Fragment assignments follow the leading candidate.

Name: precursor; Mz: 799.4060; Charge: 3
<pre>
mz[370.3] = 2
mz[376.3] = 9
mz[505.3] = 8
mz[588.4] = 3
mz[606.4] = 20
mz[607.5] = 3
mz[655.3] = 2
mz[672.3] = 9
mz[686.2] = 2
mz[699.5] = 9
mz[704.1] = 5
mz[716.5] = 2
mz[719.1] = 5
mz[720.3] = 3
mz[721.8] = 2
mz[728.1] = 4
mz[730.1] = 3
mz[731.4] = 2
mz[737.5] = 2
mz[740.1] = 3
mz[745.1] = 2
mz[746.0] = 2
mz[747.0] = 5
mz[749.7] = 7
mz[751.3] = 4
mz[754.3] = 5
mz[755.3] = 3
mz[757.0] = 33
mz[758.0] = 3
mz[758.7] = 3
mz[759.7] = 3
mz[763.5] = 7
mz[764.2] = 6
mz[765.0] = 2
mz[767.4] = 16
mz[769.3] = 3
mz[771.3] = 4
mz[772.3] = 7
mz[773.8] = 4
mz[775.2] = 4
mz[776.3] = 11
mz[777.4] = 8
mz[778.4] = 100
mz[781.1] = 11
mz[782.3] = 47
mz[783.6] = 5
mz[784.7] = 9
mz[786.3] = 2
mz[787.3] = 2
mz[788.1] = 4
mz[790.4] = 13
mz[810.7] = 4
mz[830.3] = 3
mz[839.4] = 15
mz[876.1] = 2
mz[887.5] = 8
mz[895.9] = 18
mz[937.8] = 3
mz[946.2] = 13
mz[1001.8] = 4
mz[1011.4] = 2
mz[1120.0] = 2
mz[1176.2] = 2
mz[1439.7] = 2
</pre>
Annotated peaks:
376.3 y1 +K[TMT6plex]
505.3 y2 +E
606.4 y3 +T
776.3 y5 +GI
672.3 b4
887.5 b6 +SQ
754.3 b11++
839.4 b13++ +LG
895.9 b14++ +I
946.2 b15++ +T
588.4 y3-H2O
607.5 y3 13C
Interpretation: [TMT6plex]-SNQISQC[Carbamidomethyl]ESEDLGITEK[TMT6plex], 0.90
Mods: a TMT 6/10/11-plex tag on the N-terminus, carbamidomethylation on C7 and a TMT 6/10/11-plex tag on K17
Elemental formula: C93[13C]8H168N24[15N]2O38S
Calculated mass: 2395.1943 Da
Mass error: +0.8 ppm
Matched intensity: 24%
Cleavages seen: 8 of 16
Protein match: Protein TASOR 2 (TASOR2, Q5VWN6)
Residues: 1435-1451
Species: Homo sapiens
Precursor neutral mass: 2395.196 Da
Stretches of unproven order: S1-I4, S5-Q6, C7-D11

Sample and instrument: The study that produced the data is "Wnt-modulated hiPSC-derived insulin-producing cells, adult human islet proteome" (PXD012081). The biological material was derived from Homo sapiens. Sample conditions: run type: fraction series; material: hiPSC-derived pancreatic endocrine cells and adult pancreatic islets (mixed in TMT pool); extract: basic pH reversed-phase peptide fraction. The protease used was trypsin. Recorded with CID fragmentation (instrument: Orbitrap Fusion). MS2 resolution: low (0.5 m/z tolerance).